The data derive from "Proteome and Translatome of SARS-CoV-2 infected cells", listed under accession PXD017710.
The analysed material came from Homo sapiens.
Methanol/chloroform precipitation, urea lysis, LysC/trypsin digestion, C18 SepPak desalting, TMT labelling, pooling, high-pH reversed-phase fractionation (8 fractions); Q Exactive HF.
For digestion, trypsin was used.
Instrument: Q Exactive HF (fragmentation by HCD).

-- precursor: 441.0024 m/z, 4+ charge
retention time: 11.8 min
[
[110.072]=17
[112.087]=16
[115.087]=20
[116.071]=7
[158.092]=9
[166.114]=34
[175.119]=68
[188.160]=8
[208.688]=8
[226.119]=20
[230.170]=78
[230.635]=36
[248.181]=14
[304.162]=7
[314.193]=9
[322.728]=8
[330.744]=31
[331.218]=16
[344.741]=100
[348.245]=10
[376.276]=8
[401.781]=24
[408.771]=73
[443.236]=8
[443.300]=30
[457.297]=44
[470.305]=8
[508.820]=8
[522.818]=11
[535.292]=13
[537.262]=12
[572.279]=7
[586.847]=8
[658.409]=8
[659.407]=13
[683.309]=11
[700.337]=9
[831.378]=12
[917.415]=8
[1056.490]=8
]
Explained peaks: 175.12 -> y1 +R; 166.11 -> y2²⁺ +R; 230.64 -> y3²⁺ +E; 537.26 -> y8²⁺; 331.22 -> b1 +[+229.1629]-T; 344.74 -> b2²⁺ +K[+229.1629]; 457.30 -> b4²⁺ +PQ; 522.82 -> b5²⁺ +M; 586.85 -> b6²⁺ +Q; 158.09 -> y1-NH3; 314.19 -> y2-NH3; 443.24 -> y3-NH3; 572.28 -> y4-NH3; 700.34 -> y5-NH3; 831.38 -> y6-NH3; 1056.49 -> y8-NH3; 226.12 -> internal-PQ; 112.09 -> imm(R-NH3); 230.17 -> cleaved tag
Sequence: [+229.1629]-TK[+229.1629]PQMQEERR
Posterior probability: 0.99
Also possible: n/a
PTMs: a TMT 6/10/11-plex tag on the N-terminus and a TMT 6/10/11-plex tag on K2 | Calculated monoisotopic mass: 1759.9769 Da | Backbone bonds with an ion: 8 of 9 | Protein match: U5 small nuclear ribonucleoprotein 200 kDa helicase (SNRNP200, O75643) | Protein positions: 59-68 | Organism: Homo sapiens | Neutral mass: 1759.980 Da | Residues the ladder does not order: P3-Q4